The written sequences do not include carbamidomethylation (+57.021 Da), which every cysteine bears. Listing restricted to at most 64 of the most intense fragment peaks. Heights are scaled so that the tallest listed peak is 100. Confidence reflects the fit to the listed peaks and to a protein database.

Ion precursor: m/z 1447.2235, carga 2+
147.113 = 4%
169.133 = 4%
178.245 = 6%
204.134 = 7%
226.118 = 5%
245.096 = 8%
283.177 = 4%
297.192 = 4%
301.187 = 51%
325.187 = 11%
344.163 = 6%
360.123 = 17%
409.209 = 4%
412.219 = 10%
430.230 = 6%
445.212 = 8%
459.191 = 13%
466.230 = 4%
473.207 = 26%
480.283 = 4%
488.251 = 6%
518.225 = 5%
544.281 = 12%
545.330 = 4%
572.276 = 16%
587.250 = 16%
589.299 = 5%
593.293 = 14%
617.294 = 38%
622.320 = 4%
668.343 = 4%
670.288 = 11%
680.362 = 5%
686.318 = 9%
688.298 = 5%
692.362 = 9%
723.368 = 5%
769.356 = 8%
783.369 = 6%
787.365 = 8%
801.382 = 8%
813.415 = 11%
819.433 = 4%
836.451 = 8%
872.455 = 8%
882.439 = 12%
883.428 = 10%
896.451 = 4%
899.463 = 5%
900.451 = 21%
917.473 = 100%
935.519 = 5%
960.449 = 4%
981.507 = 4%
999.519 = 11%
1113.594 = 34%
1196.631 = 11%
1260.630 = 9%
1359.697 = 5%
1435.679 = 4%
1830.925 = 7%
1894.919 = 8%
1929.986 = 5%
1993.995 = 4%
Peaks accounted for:
917.473	y9
301.187	y3
617.294	internal PGAVYE
1113.594	y11
473.207	internal PM[Oxidation]DI
900.451	b8
360.123	internal PM[Oxidation]D
587.250	internal PM[Oxidation]DIN
572.276	b5
593.293	y5
459.191	b4
544.281	a5
882.439	b8-H2O
325.187	internal VPGA
999.519	b9
1196.631	y12-CH4SO
412.219	y4-H2O
883.428	b8-NH3
1260.630	y12
692.362	y6
686.318	b6
787.365	b7
1894.919	y18
872.455	a8
769.356	b7-H2O
836.451	b8-CH4SO
245.096	internal PM[Oxidation]
204.134	y2
1830.925	y18-CH4SO
430.230	y4
344.163	b3
488.251	internal PGAVY
899.463	y9-H2O
1359.697	y13
935.519	b9-CH4SO
688.298	internal PM[Oxidation]DINT
1929.986	y19-CH4SO
226.118	internal PGA
723.368	b7-CH4SO
169.133	a2
981.507	b9-H2O
147.113	y1
1993.995	y19
1435.679	b13
283.177	y3-H2O
622.320	b6-CH4SO
Best match: VPM[Oxidation]DINTIVGTYDVVM[Oxidation]PVPGAVYEPGK
Chance of being right: 0.99
Modified residues: oxidation on M3 and oxidation on M16
Calculated monoisotopic mass: 2892.4289 Da
Precursor mass error: +1.2 ppm
Explained intensity: 85%
Cleavages seen: 18 of 26
Measured neutral mass: 2892.432 Da
Order not shown by the fragments: V1-M3, G10-D13, P17-V18, P19-A21

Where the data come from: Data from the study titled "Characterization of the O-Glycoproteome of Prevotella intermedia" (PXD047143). Taxon: Prevotella intermedia ATCC 25611 = DSM 20706. Conditions of this sample: strain: ATCC 25611. Proteins were subjected to digestion with trypsin. Instrument for these spectra: Orbitrap Fusion Lumos.